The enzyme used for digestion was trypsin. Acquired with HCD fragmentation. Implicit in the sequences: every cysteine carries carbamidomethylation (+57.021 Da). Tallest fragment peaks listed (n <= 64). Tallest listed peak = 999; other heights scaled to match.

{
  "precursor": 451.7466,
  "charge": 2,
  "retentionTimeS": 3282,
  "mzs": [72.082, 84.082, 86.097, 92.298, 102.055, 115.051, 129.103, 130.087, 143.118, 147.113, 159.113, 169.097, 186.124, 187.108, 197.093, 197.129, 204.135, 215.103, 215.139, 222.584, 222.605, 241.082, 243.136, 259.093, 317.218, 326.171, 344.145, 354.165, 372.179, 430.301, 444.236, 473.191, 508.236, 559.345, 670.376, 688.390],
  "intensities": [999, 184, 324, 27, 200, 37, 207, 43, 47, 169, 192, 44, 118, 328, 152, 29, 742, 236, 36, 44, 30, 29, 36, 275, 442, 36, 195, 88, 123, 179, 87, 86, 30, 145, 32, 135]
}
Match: [Formyl]-SVEEILGK [0.85]; else none of these [0.15]
Modified residues: formylation on the N-terminus
Molecular formula: C39H67N9O15
Theoretical neutral mass: 901.4757 Da
Error: +3.3 ppm
Matched intensity: 90%
Cleavages seen: 6 of 7
Precursor neutral mass: 901.479 Da
Labelled peaks: 147.113 -> y1, 204.135 -> y2, 317.218 -> y3, 430.301 -> y4, 559.345 -> y5, 688.390 -> y6, 215.103 -> b2, 344.145 -> b3, 473.191 -> b4, 129.103 -> y1-H2O, 130.087 -> y1-NH3, 186.124 -> y2-H2O, 670.376 -> y6-H2O, 197.093 -> b2-H2O, 187.108 -> a2, 215.139 -> int. EI-CO, 241.082 -> int. EE-H2O, 243.136 -> int. EI, 259.093 -> int. EE, 354.165 -> int. EEI-H2O, 372.179 -> int. EEI, 72.082 -> Imm-V, 84.082 -> Imm-K-NH3, 86.097 -> Imm-L/I, 102.055 -> Imm-E